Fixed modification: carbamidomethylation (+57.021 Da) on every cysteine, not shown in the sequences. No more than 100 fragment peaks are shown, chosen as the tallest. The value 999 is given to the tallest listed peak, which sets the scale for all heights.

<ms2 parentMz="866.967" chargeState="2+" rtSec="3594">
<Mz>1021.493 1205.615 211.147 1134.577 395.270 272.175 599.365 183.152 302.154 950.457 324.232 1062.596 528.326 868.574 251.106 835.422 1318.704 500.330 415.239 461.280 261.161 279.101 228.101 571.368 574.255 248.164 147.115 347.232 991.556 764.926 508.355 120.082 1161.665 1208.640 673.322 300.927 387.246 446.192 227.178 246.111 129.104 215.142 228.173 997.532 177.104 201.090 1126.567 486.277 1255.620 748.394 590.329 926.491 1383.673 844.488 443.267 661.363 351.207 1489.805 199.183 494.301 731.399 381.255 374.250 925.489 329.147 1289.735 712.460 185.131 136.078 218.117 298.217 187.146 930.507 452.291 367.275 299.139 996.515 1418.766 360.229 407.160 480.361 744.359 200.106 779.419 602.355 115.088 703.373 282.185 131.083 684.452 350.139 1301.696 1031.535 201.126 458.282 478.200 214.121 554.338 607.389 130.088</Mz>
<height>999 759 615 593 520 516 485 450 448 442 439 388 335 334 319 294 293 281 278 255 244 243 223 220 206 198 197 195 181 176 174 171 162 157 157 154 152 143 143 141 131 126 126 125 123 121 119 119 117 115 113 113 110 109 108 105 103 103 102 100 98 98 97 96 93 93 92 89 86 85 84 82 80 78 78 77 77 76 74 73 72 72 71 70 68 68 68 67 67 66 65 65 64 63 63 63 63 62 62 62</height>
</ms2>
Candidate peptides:
1) GFPLLAIADSSAENVTK (confidence 99%)
Modifications: none; Elemental formula: C77H125N19O26; Calculated mass: 1731.9043 Da; Explained intensity: 51%; Bond coverage: 15 of 16; From protein: Acyl-CoA synthetase (RAK27_14900, A0AAW9JZ88); Protein positions: 228-244; Protein's organism: Carnobacterium maltaromaticum
Explained peaks:
1021.493,y10
1205.615,y12
1134.577,y11
395.270,internal-PLLA
599.365,b6
302.154,b3
950.457,y9
324.232,internal-PLL
528.326,b5
835.422,y8
1318.704,y13
500.330,a5
415.239,b4
461.280,y4
228.101,internal-SSA-H2O
571.368,a6
248.164,y2
147.115,y1
347.232,y3
764.926,y15++
508.355,internal-PLLAI
120.082,immonium F
387.246,a4
246.111,internal-SSA
129.104,y1-H2O
177.104,a2
748.394,y7
590.329,y5
443.267,y4-H2O
661.363,y6
298.217,internal-LLA
130.088,y1-NH3

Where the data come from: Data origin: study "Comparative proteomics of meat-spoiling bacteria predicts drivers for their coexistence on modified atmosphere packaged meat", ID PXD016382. The proteins underwent trypsin digestion. Tandem mass spectra were obtained on Q Exactive HF-X by means of HCD fragmentation.